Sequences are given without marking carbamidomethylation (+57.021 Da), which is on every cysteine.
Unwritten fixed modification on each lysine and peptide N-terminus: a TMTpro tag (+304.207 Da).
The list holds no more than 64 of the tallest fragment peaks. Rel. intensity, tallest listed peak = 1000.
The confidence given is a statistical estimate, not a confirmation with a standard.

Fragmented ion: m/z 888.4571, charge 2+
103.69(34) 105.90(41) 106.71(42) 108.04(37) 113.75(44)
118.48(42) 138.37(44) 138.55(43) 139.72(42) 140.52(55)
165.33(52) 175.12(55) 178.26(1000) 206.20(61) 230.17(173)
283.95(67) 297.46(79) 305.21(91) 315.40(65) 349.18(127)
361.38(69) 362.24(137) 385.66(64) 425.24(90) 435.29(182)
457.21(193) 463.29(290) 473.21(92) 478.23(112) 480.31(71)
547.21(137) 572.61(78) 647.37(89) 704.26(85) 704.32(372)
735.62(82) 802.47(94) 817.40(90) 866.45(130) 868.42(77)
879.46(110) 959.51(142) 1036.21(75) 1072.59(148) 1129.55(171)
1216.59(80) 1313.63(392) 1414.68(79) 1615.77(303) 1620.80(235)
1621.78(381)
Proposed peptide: GTPSPQSIPEESSR, probability 0.99
Elemental formula: C68[13C]7H123N19[15N]2O28
Calculated mass: 1774.9022 Da
Mass error: -1.4 ppm
Cleavages seen: 9 of 13
Source protein: Kinesin-like protein KIF13A (Kif13a, Q9EQW7)
Organism: Mus musculus
Measured neutral mass: 1774.900 Da
Explained peaks: 175.12 y1, 349.18 y3, 478.23 y4, 704.32 y6, 817.40 y7, 1129.55 y10, 1216.59 y11, 1313.63 y12, 1414.68 y13, 362.24 b1, 463.29 b2, 647.37 b4, 959.51 b7, 1072.59 b8, 435.29 a2, 879.46 p-H2O(2+), 305.21 tag ion

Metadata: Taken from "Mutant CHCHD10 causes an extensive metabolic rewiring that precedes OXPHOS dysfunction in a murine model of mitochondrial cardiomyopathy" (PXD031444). Species of origin: Mus musculus. The sample: material: heart. Peptides were produced with trypsin as the protease. Precursors were fragmented using HCD; instrument: Orbitrap Fusion Lumos.